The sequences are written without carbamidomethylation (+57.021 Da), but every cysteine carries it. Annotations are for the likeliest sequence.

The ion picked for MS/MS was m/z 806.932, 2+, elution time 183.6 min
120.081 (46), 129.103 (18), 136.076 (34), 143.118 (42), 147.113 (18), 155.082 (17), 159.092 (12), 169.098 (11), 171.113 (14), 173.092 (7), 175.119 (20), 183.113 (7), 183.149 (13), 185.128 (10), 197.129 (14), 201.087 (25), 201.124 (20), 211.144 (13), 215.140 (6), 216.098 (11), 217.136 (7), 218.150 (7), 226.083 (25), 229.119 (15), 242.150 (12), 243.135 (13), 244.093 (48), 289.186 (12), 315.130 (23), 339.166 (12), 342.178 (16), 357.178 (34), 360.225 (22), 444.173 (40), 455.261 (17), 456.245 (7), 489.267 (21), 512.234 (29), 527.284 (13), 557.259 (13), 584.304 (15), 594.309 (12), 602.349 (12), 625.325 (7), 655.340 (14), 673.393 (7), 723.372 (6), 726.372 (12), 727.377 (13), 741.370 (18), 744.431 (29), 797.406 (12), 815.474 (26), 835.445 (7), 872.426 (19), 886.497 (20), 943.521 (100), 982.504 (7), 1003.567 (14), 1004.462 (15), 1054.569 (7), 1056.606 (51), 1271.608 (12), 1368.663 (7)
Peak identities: y1+ (147.113); y2+ (218.150); y3+ (289.186); y4+ (360.225); y5+ (489.267); y6+ (602.349); y7+ (673.393); y8+ (744.431); y10+ (886.497); y11+ (943.521); y12+ (1056.606); b2+ (201.087); b3+ (315.130); b4+ (444.173); b5+ (557.259); y1-H2O+ (129.103); y2-NH3+ (201.124); a2+ (173.092); internal-LGA (242.150); internal-NEL-H2O (339.166); internal-NEL (357.178)
Likeliest peptide: AENELLGAAAAIEAAAK, probability 99%
Mods: none; Molecular formula: C69H117N19O25; Calculated mass: 1611.8468 Da; Bond coverage: 14 of 16; Source protein: Talin-1 (TLN1, Q9Y490); Protein positions: 2305-2321; Taxon: Homo sapiens

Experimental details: Taxonomy: Homo sapiens. The technique used to fragment the peptides was HCD.